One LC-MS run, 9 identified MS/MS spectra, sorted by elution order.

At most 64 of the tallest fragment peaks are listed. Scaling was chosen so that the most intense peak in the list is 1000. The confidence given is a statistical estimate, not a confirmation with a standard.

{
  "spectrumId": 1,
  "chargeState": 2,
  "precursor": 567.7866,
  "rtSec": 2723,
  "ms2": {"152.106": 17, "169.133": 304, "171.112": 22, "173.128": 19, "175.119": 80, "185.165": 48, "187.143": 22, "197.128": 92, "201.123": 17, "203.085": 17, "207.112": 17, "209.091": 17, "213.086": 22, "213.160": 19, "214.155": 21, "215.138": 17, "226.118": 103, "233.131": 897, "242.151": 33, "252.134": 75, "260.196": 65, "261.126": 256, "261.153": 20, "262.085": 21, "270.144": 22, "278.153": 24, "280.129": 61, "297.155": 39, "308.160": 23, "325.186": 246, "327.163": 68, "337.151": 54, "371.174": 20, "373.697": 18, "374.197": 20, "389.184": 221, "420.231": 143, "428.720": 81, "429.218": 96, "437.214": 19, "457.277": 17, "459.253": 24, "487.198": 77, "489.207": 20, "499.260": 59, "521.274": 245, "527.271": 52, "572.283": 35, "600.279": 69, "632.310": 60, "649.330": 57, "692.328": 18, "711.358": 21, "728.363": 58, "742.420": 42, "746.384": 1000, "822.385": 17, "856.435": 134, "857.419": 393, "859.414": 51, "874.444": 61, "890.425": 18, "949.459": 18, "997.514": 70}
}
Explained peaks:
  260.196 y2+
  420.231 y3+
  521.274 y4+
  649.330 y5+
  746.384 y6+
  373.697 y6++
  874.444 y7+
  261.126 b2+
  389.184 b3+
  252.134 y4-H2O++
  632.310 y5-NH3+
  856.435 y7-H2O+
  857.419 y7-NH3+
  428.720 y7-H2O++
  197.128 b2-CH4SO+
  325.186 b3-CH4SO+
  371.174 b3-H2O+
  233.131 a2+
  214.155 internal IQ-CO
  226.118 internal QP
  242.151 internal IQ
  262.085 internal TC(cam)
  327.163 internal PQT
  487.198 internal PQTC(cam)
  600.279 internal PQTC(cam)L
Suggested sequence: M(ox)IQPQTC(cam)LK
Confidence in the match: 0.99
Calculated monoisotopic mass: 1133.5573 Da; Precursor error: +1.2 ppm; Measured neutral mass: 1133.559 Da; Residues the ladder does not order: M1-I2, L8-K9

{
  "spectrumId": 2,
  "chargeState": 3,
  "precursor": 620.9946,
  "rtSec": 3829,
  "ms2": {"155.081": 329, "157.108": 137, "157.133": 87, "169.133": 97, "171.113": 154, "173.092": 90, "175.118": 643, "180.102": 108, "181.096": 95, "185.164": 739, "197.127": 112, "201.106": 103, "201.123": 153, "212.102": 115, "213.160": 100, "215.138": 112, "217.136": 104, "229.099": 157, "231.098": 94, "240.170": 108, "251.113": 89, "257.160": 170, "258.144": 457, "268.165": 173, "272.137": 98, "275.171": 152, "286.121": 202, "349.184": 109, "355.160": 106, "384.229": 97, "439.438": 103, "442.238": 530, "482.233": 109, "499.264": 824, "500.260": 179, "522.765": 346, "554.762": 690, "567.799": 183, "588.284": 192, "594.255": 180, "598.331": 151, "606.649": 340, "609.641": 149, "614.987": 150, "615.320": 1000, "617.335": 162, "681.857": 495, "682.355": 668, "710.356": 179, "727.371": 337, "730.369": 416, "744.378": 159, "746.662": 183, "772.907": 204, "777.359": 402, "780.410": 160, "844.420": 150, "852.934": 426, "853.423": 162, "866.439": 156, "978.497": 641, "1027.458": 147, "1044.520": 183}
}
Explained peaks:
  175.118 y1+
  617.335 y5+
  780.410 y6+
  978.497 y8+
  567.799 y9++
  681.857 y11++
  852.934 y14++
  384.229 b3+
  499.264 b4+
  598.331 b5+
  727.371 b6+
  442.238 b7++
  730.369 b12++
  157.108 y1-H2O+
  272.137 y2-NH3+
  844.420 y14-NH3++
  482.233 b4-NH3+
  710.356 b6-NH3+
  866.439 b7-NH3+
  614.987 parent-H2O+++
  615.320 parent-NH3+++
  682.355 y11++ M+1
Suggested sequence: RNLDVERPTYTNLNR
Confidence in the match: 0.99
Calculated monoisotopic mass: 1859.9602 Da; Precursor error: +0.9 ppm; Measured neutral mass: 1859.962 Da; Residues the ladder does not order: N2-L3, P8-T9, T11-N12, L13-N14

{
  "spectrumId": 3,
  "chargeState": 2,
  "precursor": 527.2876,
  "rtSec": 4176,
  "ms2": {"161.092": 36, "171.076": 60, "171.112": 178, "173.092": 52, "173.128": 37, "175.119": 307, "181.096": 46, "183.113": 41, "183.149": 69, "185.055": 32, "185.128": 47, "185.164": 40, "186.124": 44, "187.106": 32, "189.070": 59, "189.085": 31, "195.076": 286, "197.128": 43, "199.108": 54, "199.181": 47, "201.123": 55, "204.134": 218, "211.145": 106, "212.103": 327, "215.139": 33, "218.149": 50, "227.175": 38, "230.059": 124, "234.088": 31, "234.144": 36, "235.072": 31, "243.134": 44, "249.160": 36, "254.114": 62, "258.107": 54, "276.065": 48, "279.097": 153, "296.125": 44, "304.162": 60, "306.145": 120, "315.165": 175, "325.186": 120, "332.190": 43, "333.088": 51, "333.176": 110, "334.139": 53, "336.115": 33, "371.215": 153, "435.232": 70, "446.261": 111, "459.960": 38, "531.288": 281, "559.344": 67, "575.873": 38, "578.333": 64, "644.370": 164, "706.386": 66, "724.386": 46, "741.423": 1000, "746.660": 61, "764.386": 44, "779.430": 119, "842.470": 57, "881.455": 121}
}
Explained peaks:
  175.119 y1+
  304.162 y2+
  531.288 y4+
  644.370 y5+
  741.423 y6+
  371.215 y6++
  842.470 y7+
  212.103 b2+
  195.076 b2-NH3+
  296.125 b3-NH3+
  171.112 internal PT-CO
  181.096 internal PT-H2O
  183.149 internal PL-CO
  199.108 internal PT
  211.145 internal PL
  215.139 internal LE-CO
  243.134 internal LE
  325.186 internal PLN
Suggested sequence: NPTPLNLER
Confidence in the match: 0.99
Calculated monoisotopic mass: 1052.5615 Da; Precursor error: -0.8 ppm; Measured neutral mass: 1052.561 Da; Residues the ladder does not order: N1-P2, N6-L7

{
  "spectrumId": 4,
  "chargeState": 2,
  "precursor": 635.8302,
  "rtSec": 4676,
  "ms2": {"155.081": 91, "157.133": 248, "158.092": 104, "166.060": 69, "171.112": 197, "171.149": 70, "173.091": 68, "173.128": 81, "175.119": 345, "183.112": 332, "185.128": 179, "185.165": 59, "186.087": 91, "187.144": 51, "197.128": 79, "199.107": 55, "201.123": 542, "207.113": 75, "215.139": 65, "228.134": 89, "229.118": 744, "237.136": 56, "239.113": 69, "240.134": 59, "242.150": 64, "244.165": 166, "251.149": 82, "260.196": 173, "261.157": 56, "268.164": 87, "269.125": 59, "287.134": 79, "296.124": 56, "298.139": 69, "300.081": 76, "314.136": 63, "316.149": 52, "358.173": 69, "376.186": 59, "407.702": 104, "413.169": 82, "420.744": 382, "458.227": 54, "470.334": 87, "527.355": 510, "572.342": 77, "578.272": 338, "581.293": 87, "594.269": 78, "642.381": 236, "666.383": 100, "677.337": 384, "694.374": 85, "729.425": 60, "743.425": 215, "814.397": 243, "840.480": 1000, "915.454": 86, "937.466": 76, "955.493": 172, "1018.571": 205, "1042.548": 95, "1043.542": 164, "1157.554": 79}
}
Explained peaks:
  260.196 y2+
  470.334 y4+
  527.355 y5+
  642.381 y6+
  743.425 y7+
  840.480 y8+
  420.744 y8++
  955.493 y9+
  1042.548 y10+
  1157.554 y11+
  229.118 b2+
  316.149 b3+
  298.139 b3-H2O+
  413.169 b4-H2O+
  201.123 a2+
  155.081 internal GP
  171.112 internal PT-CO
  199.107 internal PT
  268.164 internal GPL
  296.124 internal DPT-H2O
  314.136 internal DPT
  581.293 internal PTDGPL
Suggested sequence: LDSDPTDGPLIK
Confidence in the match: 0.99
Calculated monoisotopic mass: 1269.6452 Da; Precursor error: +0.5 ppm; Measured neutral mass: 1269.646 Da; Residues the ladder does not order: P9-L10, I11-K12

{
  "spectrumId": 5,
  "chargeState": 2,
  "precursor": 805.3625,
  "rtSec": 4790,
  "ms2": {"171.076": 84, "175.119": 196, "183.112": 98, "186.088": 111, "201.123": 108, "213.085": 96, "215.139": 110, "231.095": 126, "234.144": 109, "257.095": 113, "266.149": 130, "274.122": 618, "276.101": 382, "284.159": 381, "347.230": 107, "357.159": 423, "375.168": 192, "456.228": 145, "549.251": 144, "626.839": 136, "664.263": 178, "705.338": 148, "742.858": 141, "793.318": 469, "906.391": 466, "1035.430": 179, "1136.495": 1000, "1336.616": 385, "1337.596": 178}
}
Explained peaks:
  549.251 y5+
  664.263 y6+
  793.318 y7+
  906.391 y8+
  1035.430 y9+
  1136.495 y10+
  1336.616 y12+
  274.122 b2+
  375.168 b3+
  201.123 y2-NH3+
  357.159 b3-H2O+
  456.228 b4-H2O+
  213.085 internal TE-H2O
  231.095 internal TE
Suggested sequence: LC(cam)TVTELEDNC(cam)GAK
Confidence in the match: 0.99
Calculated monoisotopic mass: 1608.7124 Da; Precursor error: -1.2 ppm; Measured neutral mass: 1608.710 Da; Residues the ladder does not order: L1-C2, N10-K14

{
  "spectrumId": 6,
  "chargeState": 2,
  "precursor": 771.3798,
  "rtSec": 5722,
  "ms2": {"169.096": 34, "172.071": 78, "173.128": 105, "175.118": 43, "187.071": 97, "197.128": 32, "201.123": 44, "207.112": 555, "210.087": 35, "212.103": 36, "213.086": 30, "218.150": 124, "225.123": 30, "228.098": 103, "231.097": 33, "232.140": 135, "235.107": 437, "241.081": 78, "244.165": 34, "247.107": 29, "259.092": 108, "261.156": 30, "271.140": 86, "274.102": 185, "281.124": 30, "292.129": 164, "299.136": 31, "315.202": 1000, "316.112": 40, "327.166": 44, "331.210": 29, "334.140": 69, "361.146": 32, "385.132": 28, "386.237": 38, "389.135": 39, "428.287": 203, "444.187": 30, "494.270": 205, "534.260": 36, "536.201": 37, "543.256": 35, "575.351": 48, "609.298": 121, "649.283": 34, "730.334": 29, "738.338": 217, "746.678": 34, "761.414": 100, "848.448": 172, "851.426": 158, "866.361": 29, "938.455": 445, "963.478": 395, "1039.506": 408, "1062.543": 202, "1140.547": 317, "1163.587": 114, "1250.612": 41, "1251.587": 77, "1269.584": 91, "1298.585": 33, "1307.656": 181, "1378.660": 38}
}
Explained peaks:
  218.150 y2+
  315.202 y3+
  428.287 y4+
  575.351 y5+
  761.414 y7+
  848.448 y8+
  963.478 y9+
  1062.543 y10+
  1163.587 y11+
  1250.612 y12+
  1307.656 y13+
  1378.660 y14+
  235.107 b2+
  292.129 b3+
  201.123 y2-NH3+
  361.146 b4-H2O+
  207.112 a2+
  169.096 internal PA
  187.071 internal GE
  261.156 internal FL
  274.102 internal SGE
  334.140 internal GEF
Suggested sequence: YAGSTVDSGEFLPAK
Confidence in the match: 0.99
Calculated monoisotopic mass: 1540.7409 Da; Precursor error: +2.7 ppm; Measured neutral mass: 1540.745 Da; Residues the ladder does not order: G9-E10, A14-K15

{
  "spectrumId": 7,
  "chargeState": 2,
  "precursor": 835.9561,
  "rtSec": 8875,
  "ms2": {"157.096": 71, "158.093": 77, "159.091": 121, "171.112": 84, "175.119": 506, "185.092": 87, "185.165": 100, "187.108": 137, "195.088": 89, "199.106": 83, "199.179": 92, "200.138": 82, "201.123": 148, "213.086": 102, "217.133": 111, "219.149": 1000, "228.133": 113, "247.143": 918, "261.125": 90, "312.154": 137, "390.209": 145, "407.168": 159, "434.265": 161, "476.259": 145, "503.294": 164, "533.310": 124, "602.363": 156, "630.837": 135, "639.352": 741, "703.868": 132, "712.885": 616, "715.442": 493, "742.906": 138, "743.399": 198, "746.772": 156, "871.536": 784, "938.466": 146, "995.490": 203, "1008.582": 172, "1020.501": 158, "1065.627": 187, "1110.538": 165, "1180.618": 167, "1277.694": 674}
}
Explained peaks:
  175.119 y1+
  390.209 y4+
  503.294 y5+
  602.363 y6+
  715.442 y7+
  871.536 y9+
  1008.582 y10+
  1065.627 y11+
  533.310 y11++
  1277.694 y13+
  639.352 y13++
  712.885 y14++
  247.143 b2+
  158.093 y1-NH3+
  630.837 y13-NH3++
  219.149 a2+
  157.096 internal GV
  185.092 internal PD-CO
  195.088 internal GH
  213.086 internal PD
  407.168 internal PDGH
Suggested sequence: FVFPDGHGVIVLASGR
Confidence in the match: 0.99
Calculated monoisotopic mass: 1669.8940 Da; Precursor error: +2.2 ppm; Measured neutral mass: 1669.898 Da; Residues the ladder does not order: F1-V2, P4-D5, G8-V9, A13-G15

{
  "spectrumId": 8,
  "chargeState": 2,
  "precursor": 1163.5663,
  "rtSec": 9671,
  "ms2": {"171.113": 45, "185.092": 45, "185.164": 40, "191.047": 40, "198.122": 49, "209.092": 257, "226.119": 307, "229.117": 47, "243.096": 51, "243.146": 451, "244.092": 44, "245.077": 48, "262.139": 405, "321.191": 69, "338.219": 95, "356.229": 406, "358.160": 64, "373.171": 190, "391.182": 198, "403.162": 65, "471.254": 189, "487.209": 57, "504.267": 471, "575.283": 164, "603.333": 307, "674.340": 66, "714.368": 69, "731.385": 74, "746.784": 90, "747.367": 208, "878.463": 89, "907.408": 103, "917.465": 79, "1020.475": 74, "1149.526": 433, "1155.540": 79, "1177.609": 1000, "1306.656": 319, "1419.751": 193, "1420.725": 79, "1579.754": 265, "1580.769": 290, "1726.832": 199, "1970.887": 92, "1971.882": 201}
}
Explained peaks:
  262.139 y2+
  391.182 y3+
  504.267 y4+
  603.333 y5+
  731.385 y6+
  878.463 y7+
  1177.609 y10+
  1306.656 y11+
  1419.751 y12+
  1579.754 y13+
  1726.832 y14+
  1970.887 y16+
  243.146 b2+
  356.229 b3+
  471.254 b4+
  747.367 b6+
  907.408 b7+
  1020.475 b8+
  1149.526 b9+
  373.171 y3-H2O+
  714.368 y6-NH3+
  226.119 b2-NH3+
  338.219 b3-H2O+
  229.117 internal ID
  245.077 internal DE
  358.160 internal IDE
  403.162 internal C(cam)LE
  575.283 internal PTTFQ
  1580.769 y13+ M+1
  1971.882 y16+ M+1
Suggested sequence: NKIDEFC(cam)LEPTTFQVLEDK
Confidence in the match: 0.99
Calculated monoisotopic mass: 2325.1199 Da; Precursor error: -0.8 ppm; Measured neutral mass: 2325.118 Da; Residues the ladder does not order: N1-K2, P10-T12, D18-K19

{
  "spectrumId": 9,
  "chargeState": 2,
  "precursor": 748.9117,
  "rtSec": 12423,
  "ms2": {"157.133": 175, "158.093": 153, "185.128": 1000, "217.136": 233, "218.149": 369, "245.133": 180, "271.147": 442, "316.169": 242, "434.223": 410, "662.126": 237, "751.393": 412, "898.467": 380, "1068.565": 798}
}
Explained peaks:
  434.223 y4+
  751.393 y7+
  898.467 y8+
  1068.565 y10+
  185.128 b2+
  316.169 b3+
  157.133 a2+
  217.136 internal MI-CO
  245.133 internal MI
Suggested sequence: LAMIGIFGFLAESK
Confidence in the match: 0.90
Calculated monoisotopic mass: 1495.8109 Da; Precursor error: -1.4 ppm; Measured neutral mass: 1495.809 Da; Residues the ladder does not order: L1-A2, G5-I6, G8-L10, A11-K14

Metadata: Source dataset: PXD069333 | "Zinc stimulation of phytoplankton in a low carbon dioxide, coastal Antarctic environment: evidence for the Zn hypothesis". Shipboard incubation experiments with natural coastal Antarctic phytoplankton communities tested whether zinc, iron and vitamin B12 limit growth. Seawater was amended with iron, zinc, B12, combinations, or the iron chelator desferrioxamine B, and the biomass was analysed by metaproteomics to detect zinc and iron stress proteins. Proteolytic enzyme: trypsin. The peptides were measured on Orbitrap Fusion.